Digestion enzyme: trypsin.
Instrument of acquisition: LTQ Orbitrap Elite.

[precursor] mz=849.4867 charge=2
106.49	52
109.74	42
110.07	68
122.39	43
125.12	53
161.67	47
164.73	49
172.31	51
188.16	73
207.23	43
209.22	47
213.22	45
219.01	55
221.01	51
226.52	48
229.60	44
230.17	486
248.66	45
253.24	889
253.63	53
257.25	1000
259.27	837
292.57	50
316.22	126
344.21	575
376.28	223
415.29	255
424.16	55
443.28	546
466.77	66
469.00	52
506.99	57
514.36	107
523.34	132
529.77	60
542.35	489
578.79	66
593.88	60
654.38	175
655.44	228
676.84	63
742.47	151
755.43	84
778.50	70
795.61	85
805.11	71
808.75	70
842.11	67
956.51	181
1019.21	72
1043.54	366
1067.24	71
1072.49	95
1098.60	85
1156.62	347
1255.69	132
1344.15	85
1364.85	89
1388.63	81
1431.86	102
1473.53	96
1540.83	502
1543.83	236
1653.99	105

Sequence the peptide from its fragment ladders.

Precursor m/z = 849.4867, charge = 2+, neutral mass = 1696.959 Da.

For the y series, read from the C-terminus and start from water plus a proton (19.018):
y1 376.28: +357.26 = K(+229.16)
y2 523.34: +147.06 = F
y3 654.38: +131.04 = M
y4 755.43: +101.05 = T
y(n) 956.51: +201.08 = a gap consistent with N + S
y(n) 1043.54: +87.03 = S
y(n) 1156.62: +113.08 = L/I
y(n) 1255.69: +99.07 = V
From the last y ion to the whole peptide (MH+): 442.28 = a gap consistent with G + R, or N + V, after taking off the terminal +229.16

b ladder as read from the N-terminus, with a proton (1.007) as the base:
b1 344.21: +343.20 = N with the terminal +229.16
b2 443.28: +99.07 = V
b3 542.35: +99.07 = V
b4 655.44: +113.09 = L/I
b5 742.47: +87.03 = S

From these steps alone: (tmt)-NVVLS[gap 201.08]TMFK(tmt). L stands for leucine or isoleucine, which have the same mass.

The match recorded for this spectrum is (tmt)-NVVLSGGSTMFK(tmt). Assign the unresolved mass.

The gap of 201.08 is GGS, calculated 201.075.
Peptide mass: 1696.959 Da (calculated).

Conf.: 0.99
Peak assignments:
intact tag: 230.17
a(1): 316.22
b(1): 344.21
y(1): 376.28
a(2): 415.29
b(2): 443.28
a(3): 514.36
y(2): 523.34
b(3): 542.35
y(3): 654.38
b(4): 655.44
b(5): 742.47
y(4): 755.43
y(7): 956.51
y(8): 1043.54
y(9): 1156.62
y(10): 1255.69